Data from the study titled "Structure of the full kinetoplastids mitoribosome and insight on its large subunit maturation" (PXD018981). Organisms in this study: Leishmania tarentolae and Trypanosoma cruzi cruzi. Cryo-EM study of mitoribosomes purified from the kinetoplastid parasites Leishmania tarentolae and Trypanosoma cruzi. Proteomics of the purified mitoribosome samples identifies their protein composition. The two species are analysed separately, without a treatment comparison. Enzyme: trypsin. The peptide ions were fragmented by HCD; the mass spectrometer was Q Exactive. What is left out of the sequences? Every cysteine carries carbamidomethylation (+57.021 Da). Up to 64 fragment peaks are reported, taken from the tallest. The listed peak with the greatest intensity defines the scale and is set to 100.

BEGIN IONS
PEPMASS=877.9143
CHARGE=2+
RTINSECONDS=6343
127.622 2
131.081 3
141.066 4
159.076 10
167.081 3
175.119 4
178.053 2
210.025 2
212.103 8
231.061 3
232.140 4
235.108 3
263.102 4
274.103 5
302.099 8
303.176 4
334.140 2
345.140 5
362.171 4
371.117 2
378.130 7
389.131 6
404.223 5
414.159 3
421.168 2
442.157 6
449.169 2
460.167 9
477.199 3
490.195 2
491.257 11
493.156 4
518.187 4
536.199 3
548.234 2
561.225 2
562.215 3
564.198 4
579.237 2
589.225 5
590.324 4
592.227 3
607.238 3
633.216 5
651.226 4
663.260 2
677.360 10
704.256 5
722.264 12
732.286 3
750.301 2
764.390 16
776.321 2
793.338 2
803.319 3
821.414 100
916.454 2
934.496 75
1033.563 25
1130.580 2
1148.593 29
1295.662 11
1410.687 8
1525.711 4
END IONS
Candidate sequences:
* ASADDFDVIGSSVSTAGR - 99%
Intensity explained: 87%
Bond coverage: 16 of 17
Neutral mass: 1753.814 Da
Order not fixed by the main ion series: A1-S2
Fragment annotation: a2 = 131.081, b2-H2O = 141.066, b2 = 159.076, y1 = 175.119, b3-H2O = 212.103, int DD = 231.061, y2 = 232.140, int DF-CO = 235.108, int DF = 263.102, int SAD = 274.103, int ADD = 302.099, y3 = 303.176, b4 = 345.140, int FDV = 362.171, int DDF = 378.130, int SADD = 389.131, y4 = 404.223, b5-H2O = 442.157, int ADDF = 449.169, b5 = 460.167, int DFDV = 477.199, y5 = 491.257, int DDFD = 493.156, a6 = 579.237, b6-H2O = 589.225, y6 = 590.324, b6 = 607.238, y7 = 677.360, b7-H2O = 704.256, b7 = 722.264, y8 = 764.390, b8-H2O = 803.319, y9 = 821.414, y10 = 934.496, y11 = 1033.563, y12-H2O = 1130.580, y12 = 1148.593, y13 = 1295.662, y14 = 1410.687, y15 = 1525.711